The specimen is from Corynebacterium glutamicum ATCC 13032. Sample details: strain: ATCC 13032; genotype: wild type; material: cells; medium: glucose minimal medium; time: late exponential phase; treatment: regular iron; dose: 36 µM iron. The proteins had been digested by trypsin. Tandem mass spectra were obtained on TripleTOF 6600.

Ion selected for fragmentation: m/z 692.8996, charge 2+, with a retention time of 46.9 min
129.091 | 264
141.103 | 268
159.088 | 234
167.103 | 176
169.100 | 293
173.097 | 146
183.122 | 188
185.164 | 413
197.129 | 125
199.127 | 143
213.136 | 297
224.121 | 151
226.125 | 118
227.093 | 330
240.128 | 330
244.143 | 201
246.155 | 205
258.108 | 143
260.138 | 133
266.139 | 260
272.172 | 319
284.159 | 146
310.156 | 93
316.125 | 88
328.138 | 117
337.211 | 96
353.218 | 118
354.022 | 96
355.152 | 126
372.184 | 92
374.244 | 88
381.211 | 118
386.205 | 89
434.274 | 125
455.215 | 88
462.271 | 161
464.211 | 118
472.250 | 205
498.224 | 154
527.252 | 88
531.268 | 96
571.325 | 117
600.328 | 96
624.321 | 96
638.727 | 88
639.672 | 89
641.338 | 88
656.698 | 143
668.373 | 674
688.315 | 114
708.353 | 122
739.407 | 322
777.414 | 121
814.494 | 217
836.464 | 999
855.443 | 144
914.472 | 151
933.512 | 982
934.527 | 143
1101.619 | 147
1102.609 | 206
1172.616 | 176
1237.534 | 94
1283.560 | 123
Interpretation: IVAPAPPAPVPEAR (very high)
Calculated mass: 1383.7874 Da; Mass error: -2.0 ppm; Intensity explained: 37%; Bond coverage: 8 of 13; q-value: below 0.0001; Protein match: Murein biosynthesis protein MurJ (cgR_2978, A0AB72VF25); Position in protein: 23-36; Order taken from the database: I1-A3, P4-A5, P11-E12, A13-R14
Peak annotations: 185.164 [a2] | 246.155 [y2] | 434.274 [b5-H2O] | 462.271 [internal-PPAPV] | 472.250 [y4] | 571.325 [y5] | 668.373 [y6] | 739.407 [y7] | 814.494 [b9] | 836.464 [y8] | 933.512 [y9] | 1101.619 [y11]